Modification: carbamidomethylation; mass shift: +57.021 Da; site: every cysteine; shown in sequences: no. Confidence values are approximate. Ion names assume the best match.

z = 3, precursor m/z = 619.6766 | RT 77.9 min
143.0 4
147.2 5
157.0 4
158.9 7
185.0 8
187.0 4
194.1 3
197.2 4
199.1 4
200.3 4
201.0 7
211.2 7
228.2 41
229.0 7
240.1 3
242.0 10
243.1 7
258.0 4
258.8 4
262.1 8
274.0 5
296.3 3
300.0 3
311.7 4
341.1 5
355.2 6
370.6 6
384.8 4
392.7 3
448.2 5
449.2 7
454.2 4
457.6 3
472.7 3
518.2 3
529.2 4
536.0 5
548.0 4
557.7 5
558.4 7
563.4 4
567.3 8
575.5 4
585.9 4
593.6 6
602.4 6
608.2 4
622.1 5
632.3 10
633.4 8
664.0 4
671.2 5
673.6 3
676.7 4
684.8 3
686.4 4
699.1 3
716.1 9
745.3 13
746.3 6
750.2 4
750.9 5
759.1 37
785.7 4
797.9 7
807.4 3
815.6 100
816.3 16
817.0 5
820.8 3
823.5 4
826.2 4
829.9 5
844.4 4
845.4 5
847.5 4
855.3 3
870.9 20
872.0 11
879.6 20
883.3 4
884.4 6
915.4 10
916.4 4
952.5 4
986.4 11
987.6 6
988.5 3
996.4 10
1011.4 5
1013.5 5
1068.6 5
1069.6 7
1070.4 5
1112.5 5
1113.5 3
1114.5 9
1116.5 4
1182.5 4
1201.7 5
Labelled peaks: 262.1 y2 +DK | 448.2 y3 +W | 632.3 y5 +AL | 745.3 y6 +L | 844.4 y7 +V | 915.4 y8 +A | 986.4 y9 +A | 1114.5 y10 +K | 759.1 y14++ | 815.6 y15++ +L | 879.6 y16++ +Q | 228.2 b2 +VQ | 341.1 b3 +L | 1013.5 b10 | 1112.5 b11 +V | 996.4 b10-NH3 | 870.9 y16-NH3++ or y16-H2O++ | 158.9 imm. W | 746.3 y6 13C | 916.4 y8 13C | 987.6 y9 13C | 1113.5 b11 13C
Peptide candidates:
- VQLSGEEKAAVLALWDK: 99%
Chemical formula: C84H137N21O26
Share of listed intensity explained: 46%
Bond coverage: 11 of 16

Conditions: The proteins had been digested by trypsin. Spectra were acquired by HCD fragmentation; the instrument was Orbitrap Fusion. Low-resolution MS/MS; allow 0.5 m/z on fragment masses.